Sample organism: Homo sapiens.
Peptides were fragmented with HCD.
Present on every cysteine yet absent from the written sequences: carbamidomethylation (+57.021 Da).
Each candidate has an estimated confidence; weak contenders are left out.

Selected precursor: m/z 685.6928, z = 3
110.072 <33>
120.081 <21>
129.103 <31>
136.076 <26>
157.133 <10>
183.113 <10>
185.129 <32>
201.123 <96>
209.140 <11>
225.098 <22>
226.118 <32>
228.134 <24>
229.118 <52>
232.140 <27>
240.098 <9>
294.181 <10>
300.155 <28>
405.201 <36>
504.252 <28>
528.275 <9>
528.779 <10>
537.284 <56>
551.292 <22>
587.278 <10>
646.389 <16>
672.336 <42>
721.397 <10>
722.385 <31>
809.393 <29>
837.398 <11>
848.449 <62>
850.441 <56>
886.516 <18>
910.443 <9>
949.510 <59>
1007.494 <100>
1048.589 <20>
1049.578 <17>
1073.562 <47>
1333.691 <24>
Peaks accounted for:
- 110.072: imm(H)
- 120.081: imm(F)
- 129.103: y1-H2O
- 157.133: internal IA-CO
- 185.129: internal IA
- 201.123: a2
- 225.098: internal SH
- 228.134: internal VGA
- 229.118: b2
- 294.181: y2
- 300.155: b3
- 405.201: y7++
- 504.252: y9++
- 672.336: y6
- 722.385: b7
- 809.393: y7
- 850.441: b9
- 910.443: y8
- 949.510: b10
- 1007.494: y9
- 1048.589: b11
- 1333.691: y13
Putative peptide: DIAVSHVGAVVPTHGFSSFK, almost certain
Mods: none | Calculated mass: 2054.0585 Da | Precursor error: -0.9 ppm | Explained intensity: 66% | Protein: Soluble calcium-activated nucleotidase 1 (CANT1, Q8WVQ1) | Residues: 329-348 | Residues the ladder does not order: D1-I2, V4-V7, G8-A9, G15-S18, F19-K20